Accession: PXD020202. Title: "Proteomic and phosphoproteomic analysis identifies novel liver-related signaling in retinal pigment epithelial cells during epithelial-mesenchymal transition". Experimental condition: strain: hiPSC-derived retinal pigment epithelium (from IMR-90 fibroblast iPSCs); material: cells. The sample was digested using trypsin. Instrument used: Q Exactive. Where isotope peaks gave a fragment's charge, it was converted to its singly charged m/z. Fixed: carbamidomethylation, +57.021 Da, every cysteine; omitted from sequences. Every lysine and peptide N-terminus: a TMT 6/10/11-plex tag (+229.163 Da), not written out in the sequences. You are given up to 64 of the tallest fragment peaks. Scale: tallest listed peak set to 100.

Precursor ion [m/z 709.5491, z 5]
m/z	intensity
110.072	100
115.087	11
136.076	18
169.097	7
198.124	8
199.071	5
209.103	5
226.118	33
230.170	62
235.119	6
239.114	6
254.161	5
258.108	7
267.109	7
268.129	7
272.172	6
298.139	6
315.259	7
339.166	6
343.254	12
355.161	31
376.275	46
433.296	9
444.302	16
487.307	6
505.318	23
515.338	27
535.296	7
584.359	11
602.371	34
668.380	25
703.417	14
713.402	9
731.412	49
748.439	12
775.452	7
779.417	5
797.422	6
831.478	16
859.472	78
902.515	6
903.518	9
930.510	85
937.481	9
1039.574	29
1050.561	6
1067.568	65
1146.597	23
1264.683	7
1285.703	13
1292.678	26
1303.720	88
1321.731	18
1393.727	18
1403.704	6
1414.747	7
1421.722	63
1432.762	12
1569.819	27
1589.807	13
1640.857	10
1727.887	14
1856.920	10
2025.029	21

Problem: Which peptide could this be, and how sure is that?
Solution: LTASEQAHPQEPAESAHEPRLS[+79.9663]AEYEK - 99%

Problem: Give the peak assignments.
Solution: imm H 110.072 | imm Y 136.076 | internal-PA 169.097 | internal-PQ-CO 198.124 | internal-AH 209.103 | internal-PQ 226.118 | intact tag 230.170 | internal-HP 235.119 | internal-HE-CO 239.114 | internal-PR 254.161 | internal-EQ 258.108 | internal-HE 267.109 | internal-EPA 298.139 | a(1)+ 315.259 | b(1)+ 343.254 | internal-PQE 355.161 | y(1)+ 376.275 | b(2)+ 444.302 | y(2)-H2O+ 487.307 | y(2)+ 505.318 | b(3)+ 515.338 | b(4)-H2O+ 584.359 | b(4)+ 602.371 | y(3)+ 668.380 | a(5)+ 703.417 | b(5)-H2O+ 713.402 | b(5)+ 731.412 | y(4)-H2O+ 779.417 | y(4)+ 797.422 | a(6)+ 831.478 | b(6)+ 859.472 | a(7)+ 902.515 | b(7)+ 930.510 | y(6)-H3PO4+ 937.481 | a(8)+ 1039.574 | b(8)+ 1067.568 | a(10)+ 1264.683 | b(10)+ 1292.678 | y(9)-H3PO4+ 1303.720 | a(11)+ 1393.727 | b(11)-H2O+ 1403.704 | b(11)+ 1421.722 | y(10)-H3PO4+ 1432.762 | y(11)-H3PO4+ 1569.819 | b(13)+ 1589.807 | y(12)-H3PO4+ 1640.857 | y(13)-H3PO4+ 1727.887 | y(14)-H3PO4+ 1856.920 | y(16)-H3PO4+ 2025.029

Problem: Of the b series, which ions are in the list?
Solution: b1, b2, b3, b4, b5, b6, b7, b8, b10, b11 and b13.

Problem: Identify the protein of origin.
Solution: A-kinase anchor protein 12 (AKAP12, Q02952), residues 350 to 376.

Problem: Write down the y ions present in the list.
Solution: y1, y2, y3 and y4.